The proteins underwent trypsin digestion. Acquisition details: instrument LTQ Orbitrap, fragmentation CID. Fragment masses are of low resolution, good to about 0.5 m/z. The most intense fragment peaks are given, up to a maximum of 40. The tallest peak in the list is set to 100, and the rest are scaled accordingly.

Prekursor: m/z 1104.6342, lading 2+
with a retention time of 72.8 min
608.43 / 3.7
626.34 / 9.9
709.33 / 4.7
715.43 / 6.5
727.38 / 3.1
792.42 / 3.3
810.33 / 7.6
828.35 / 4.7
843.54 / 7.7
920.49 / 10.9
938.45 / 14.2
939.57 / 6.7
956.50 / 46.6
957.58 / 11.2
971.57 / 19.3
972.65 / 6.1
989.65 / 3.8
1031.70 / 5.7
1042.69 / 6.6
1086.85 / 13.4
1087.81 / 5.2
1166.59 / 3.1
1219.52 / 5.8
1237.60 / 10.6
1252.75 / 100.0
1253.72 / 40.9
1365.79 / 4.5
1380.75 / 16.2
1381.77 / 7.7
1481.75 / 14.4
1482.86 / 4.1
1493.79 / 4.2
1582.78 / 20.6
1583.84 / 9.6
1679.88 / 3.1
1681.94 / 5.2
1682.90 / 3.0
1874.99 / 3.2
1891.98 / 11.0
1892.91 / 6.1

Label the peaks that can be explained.
1252.75: y13; 956.50: b10; 1253.72: y13 M+1; 1582.78: y16; 971.57: y10; 1380.75: y14; 1481.75: y15; 938.45: b10-H2O; 957.58: b10 M+1; 1891.98: b20; 1237.60: b13; 626.34: b7; 1583.84: y16 M+1; 843.54: y8; 1381.77: y14 M+1; 810.33: b9-H2O; 1042.69: y11; 715.43: y7; 972.65: y10 M+1; 1892.91: b20 M+1; 1219.52: b13-H2O; 1681.94: y17; 709.33: b8-H2O; 828.35: b9; 1365.79: b15; 1493.79: b16; 1482.86: y15 M+1; 608.43: b7-H2O; 792.42: y16(2+); 1874.99: b20-NH3; 727.38: b8; 1679.88: b18; 1166.59: b12; 1682.90: y17 M+1

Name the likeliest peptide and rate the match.
ITGLAAVTTQPLAGAQGELVGLK
Confidence in the match: almost certain

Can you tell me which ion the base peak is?
The peak at m/z 1252.75 comes from y13, that is, the last 13 residues (PLAGAQGELVGLK), charge 1+.

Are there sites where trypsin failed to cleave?
No.

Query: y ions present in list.
y7, y8, y10, y11, y13, y14, y15, y16 and y17.